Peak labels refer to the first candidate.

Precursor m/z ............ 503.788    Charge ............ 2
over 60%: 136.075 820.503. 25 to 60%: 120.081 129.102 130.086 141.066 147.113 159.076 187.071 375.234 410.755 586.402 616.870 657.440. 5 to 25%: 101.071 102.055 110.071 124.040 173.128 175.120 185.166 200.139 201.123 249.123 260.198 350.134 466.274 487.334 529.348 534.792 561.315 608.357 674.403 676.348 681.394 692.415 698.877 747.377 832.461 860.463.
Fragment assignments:
y(1) +K	147.113
y(2) +I	260.198
y(4) +RA	487.334
y(5) +V	586.402
y(6) +A	657.440
y(7) +Y	820.503
y(7)++	410.755
b(2) +GE	187.071
b(3) +Y	350.134
b(7)	747.377
b(8) +I	860.463
y(1)-H2O	129.102
y(1)-NH3	130.086
y(8)-H2O++	466.274
a(2)	159.076
a(8)	832.461
imm. E	102.055
imm. Y	136.075
Possible sequences:
#1 GEYAVRAIK - near certain, 99%
Elemental formula: C45H75N13O13
Theoretical neutral mass: 1005.5607 Da
Bond coverage: 6 of 8
Species: Homo sapiens
Order not shown by the fragments: G1-E2, R6-A7

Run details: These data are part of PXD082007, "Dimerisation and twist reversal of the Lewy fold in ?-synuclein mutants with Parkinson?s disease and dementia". The sample is from Homo sapiens. Experimental condition: material: brain; extract: sarkosyl-insoluble fraction; method: label-free LC-MS/MS, Q Exactive Plus. Protein cleavage by trypsin. The fragmentation method was HCD.